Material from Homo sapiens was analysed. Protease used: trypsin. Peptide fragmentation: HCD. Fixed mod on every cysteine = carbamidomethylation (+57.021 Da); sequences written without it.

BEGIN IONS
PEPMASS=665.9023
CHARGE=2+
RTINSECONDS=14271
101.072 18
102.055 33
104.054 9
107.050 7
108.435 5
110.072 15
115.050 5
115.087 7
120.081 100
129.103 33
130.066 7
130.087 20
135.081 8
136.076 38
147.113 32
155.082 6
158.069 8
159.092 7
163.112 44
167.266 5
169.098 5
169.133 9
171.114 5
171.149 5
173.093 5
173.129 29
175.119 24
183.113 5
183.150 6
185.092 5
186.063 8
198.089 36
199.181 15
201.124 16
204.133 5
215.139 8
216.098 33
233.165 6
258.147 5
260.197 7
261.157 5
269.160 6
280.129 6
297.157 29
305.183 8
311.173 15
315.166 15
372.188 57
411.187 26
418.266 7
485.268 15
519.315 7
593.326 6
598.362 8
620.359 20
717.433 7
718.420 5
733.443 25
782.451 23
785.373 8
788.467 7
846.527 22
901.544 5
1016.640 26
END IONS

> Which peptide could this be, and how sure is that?
[Carbamyl]-ATVGILITTIASK
Estimated confidence: 0.99

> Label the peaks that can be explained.
| m/z | ion |
|---|---|
| 115.05 | b1 |
| 129.10 | y1-H2O |
| 130.09 | y1-NH3 |
| 147.11 | y1 |
| 198.09 | b2-H2O |
| 216.10 | b2 |
| 258.15 | internal TVG |
| 297.16 | b3-H2O |
| 305.18 | y3 |
| 315.17 | b3 |
| 372.19 | b4 |
| 418.27 | y4 |
| 485.27 | b5 |
| 519.32 | y5 |
| 598.36 | b6 |
| 620.36 | y6 |
| 733.44 | y7 |
| 846.53 | y8 |
| 1016.64 | y10 |

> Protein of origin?
Transportin-1 (TNPO1, Q92973), residues 116 to 128.

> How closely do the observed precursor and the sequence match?
Against the calculated m/z of 665.9007, the error is +2.5 ppm.

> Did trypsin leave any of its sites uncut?
None present.